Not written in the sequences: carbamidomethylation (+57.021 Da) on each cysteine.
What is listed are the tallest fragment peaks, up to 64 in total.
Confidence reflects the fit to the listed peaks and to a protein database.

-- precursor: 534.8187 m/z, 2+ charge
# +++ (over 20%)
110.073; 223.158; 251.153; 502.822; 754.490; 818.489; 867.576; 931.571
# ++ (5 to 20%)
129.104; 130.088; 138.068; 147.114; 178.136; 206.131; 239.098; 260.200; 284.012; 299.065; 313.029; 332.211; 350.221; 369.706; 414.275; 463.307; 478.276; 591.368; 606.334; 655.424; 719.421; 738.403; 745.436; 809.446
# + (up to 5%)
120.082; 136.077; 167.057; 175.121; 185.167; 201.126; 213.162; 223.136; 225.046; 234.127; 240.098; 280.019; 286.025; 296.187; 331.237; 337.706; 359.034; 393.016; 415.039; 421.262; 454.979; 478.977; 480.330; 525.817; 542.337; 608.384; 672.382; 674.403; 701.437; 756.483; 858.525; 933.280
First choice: HLVLQM[Oxidation]ALK - firm
Modified residues: oxidation on M6
Elemental formula: C48H85N13O12S
Theoretical neutral mass: 1067.6161 Da
Precursor error: +6.3 ppm
From protein: High affinity 3',5'-cyclic-AMP phosphodiesterase 7A (PDE7A, Q13946)
Location: 351-359
Protein's organism: Homo sapiens
Measured neutral mass: 1067.623 Da
Order taken from the database: none
Matched peaks: imm(H) (110.073), y1-H2O (129.104), y1-NH3 (130.088), y1 (147.114), internal LV-CO (185.167), internal LV (213.162), a2 (223.158), b2 (251.153), y2 (260.200), b5++ (296.187), y3 (331.237), b3-H2O (332.211), b3 (350.221), b6++ (369.706), y4-CH4SO (414.275), b4 (463.307), y4 (478.276), p-CH4SO++ (502.822), p-H2O++ (525.817), y5-CH4SO (542.337), b5 (591.368), y5 (606.334), y6-CH4SO (655.424), b6-CH4SO (674.403), y6 (719.421), b6 (738.403), y7-CH4SO (754.490), b7 (809.446), y7 (818.489), b8-CH4SO (858.525), y8-CH4SO (867.576), y8 (931.571)

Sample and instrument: The specimen is from Homo sapiens. Digest: trypsin. The technique used to fragment the peptides was HCD.